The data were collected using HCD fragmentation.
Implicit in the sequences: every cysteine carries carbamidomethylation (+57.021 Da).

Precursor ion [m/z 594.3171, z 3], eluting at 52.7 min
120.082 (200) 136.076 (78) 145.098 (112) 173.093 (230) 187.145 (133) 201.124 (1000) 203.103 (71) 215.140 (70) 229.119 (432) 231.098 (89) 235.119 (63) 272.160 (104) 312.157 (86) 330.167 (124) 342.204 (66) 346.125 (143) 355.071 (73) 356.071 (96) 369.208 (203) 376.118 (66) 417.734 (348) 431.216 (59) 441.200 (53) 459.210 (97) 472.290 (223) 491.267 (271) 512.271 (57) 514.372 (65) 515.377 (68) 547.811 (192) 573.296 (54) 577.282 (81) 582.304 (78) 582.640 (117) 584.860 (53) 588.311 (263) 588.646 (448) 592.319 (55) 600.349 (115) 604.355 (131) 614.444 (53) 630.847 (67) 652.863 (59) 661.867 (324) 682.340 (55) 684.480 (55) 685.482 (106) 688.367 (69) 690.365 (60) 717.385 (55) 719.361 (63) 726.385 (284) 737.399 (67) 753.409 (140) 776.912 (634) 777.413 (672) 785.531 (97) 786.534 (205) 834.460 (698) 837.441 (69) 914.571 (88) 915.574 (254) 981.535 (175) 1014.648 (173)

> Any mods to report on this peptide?
Negative.

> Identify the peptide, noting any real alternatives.
DLTEDILFPHQPLSR (firm, 99%)

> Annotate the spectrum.
472.290: y4 | 600.349: y5 | 369.208: y6 2+ | 834.460: y7 | 417.734: y7 2+ | 981.535: y8 | 491.267: y8 2+ | 547.811: y9 2+ | 604.355: y10 2+ | 661.867: y11 2+ | 726.385: y12 2+ | 776.912: y13 2+ | 229.119: b2 | 330.167: b3 | 459.210: b4 | 652.863: y11-H2O 2+ | 717.385: y12-H2O 2+ | 312.157: b3-H2O | 441.200: b4-H2O | 201.124: a2 | 431.216: a4 | 588.311: parent-H2O 3+ | 187.145: int(LT-CO) | 203.103: int(TE-CO) | 215.140: int(LT) | 231.098: int(TE) | 235.119: int(PH) | 342.204: int(DIL) | 346.125: int(TED) | 120.082: immonium F | 588.646: parent-H2O 3+ isotope | 777.413: y13 2+ isotope

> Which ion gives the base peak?
The peak at m/z 201.124 is assigned to a2, which represents the first 2 residues (DL), charge 1+, minus CO.

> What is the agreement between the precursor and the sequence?
m/z (calc) = 594.3125; error = +7.8 ppm.